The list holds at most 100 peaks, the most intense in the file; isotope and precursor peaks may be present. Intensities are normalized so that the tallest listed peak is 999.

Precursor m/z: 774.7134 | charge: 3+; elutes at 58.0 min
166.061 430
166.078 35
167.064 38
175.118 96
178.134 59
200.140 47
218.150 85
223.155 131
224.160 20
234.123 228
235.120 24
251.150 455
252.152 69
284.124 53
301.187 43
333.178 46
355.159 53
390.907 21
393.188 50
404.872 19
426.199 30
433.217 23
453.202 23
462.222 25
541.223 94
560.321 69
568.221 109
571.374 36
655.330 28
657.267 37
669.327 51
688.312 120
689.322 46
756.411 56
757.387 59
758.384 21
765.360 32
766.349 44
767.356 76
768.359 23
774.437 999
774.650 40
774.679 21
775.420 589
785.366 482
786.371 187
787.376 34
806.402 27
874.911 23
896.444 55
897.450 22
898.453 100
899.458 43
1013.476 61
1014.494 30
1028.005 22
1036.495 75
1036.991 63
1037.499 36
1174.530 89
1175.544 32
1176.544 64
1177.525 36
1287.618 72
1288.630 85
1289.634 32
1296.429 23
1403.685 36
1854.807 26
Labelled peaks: 218.150 y2+ +AK; 333.178 y3+ +D; 462.222 y4+ +E; 688.312 y6+ +PE; 785.366 y7+ +P; 393.188 y7++; 898.453 y8+ +L; 1013.476 y9+ +D; 1176.544 y10+ +Y; 1036.495 y19++; 251.150 b2+ +IH; 655.330 b12++; 200.140 y2-H2O+; 767.356 y7-H2O+; 757.387 y13-H2O++; 223.155 a2+; 235.120 internal HP; 284.124 internal PGE; 355.159 internal PGEA; 426.199 internal PGEAA; 541.223 internal PGEAAD; 224.160 a2+ 13C; 252.152 b2+ 13C; 689.322 y6+ 13C; 768.359 y7-H2O+ 13C; 786.371 y7+ 13C; 787.376 y7+ 13C2; 899.458 y8+ 13C; 1036.991 y19++ 13C; 1037.499 y19++ 13C2
Suggested sequence: IHPGEAADKNLYDLPPEEDAK
Estimated confidence: 99%
Runners-up: -
Formula: C102H156N26O36; Cleavages seen: 9 of 20; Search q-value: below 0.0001; Organism: Cupriavidus metallidurans; Stretches of unproven order: I1-H2, P3-L11, P16-E17, A20-K21

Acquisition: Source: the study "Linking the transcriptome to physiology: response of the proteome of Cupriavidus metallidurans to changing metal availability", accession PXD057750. The sample was taken from Cupriavidus metallidurans CH34. Recorded for this sample: medium: Tris-buffered mineral salt medium with sodium gluconate. Protein cleavage by trypsin. Setup: Orbitrap Exploris 480, HCD.